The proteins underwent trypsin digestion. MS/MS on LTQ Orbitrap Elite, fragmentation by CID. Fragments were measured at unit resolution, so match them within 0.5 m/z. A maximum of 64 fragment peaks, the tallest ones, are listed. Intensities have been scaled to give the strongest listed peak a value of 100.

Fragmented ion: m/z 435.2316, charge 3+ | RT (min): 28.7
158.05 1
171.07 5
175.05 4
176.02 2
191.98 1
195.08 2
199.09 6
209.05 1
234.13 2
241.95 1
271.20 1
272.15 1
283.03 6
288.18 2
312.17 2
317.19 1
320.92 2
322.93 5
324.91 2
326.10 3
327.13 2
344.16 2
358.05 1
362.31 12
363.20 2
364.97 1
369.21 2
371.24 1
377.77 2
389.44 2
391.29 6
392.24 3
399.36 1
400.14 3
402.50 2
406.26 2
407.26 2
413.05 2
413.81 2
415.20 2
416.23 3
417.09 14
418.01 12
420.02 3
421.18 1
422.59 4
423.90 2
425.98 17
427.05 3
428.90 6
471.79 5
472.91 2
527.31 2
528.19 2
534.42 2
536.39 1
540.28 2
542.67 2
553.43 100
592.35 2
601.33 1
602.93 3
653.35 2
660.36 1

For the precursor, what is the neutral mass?
Neutral mass: 1302.673 Da; formula: (m/z − 1.00728) × 3.

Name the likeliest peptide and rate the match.
1. VVYVDGENRPR (0.99)

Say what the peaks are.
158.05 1 ?
171.07 5 a_2
175.05 4 y_1
176.02 2 ?
191.98 1 ?
195.08 2 ?
199.09 6 b_2
209.05 1 ?
234.13 2 ?
241.95 1 ?
271.20 1 ?
272.15 1 ?
283.03 6 ?
288.18 2 ?
312.17 2 ?
317.19 1 ?
320.92 2 ?
322.93 5 ?
324.91 2 ?
326.10 3 ?
327.13 2 ?
344.16 2 ?
358.05 1 ?
362.31 12 b_3
363.20 2 b_3+i
364.97 1 ?
369.21 2 ?
371.24 1 ?
377.77 2 ?
389.44 2 ?
391.29 6 ?
392.24 3 ?
399.36 1 ?
400.14 3 ?
402.50 2 ?
406.26 2 ?
407.26 2 ?
413.05 2 ?
413.81 2 ?
415.20 2 ?
416.23 3 ?
417.09 14 ?
418.01 12 ?
420.02 3 ?
421.18 1 ?
422.59 4 ?
423.90 2 ?
425.98 17 ?
427.05 3 ?
428.90 6 ?
471.79 5 y_8^2
472.91 2 ?
527.31 2 ?
528.19 2 ?
534.42 2 ?
536.39 1 ?
540.28 2 ?
542.67 2 ?
553.43 100 y_9^2
592.35 2 ?
601.33 1 ?
602.93 3 y_10^2
653.35 2 ?
660.36 1 ?

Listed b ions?
b2 and b3.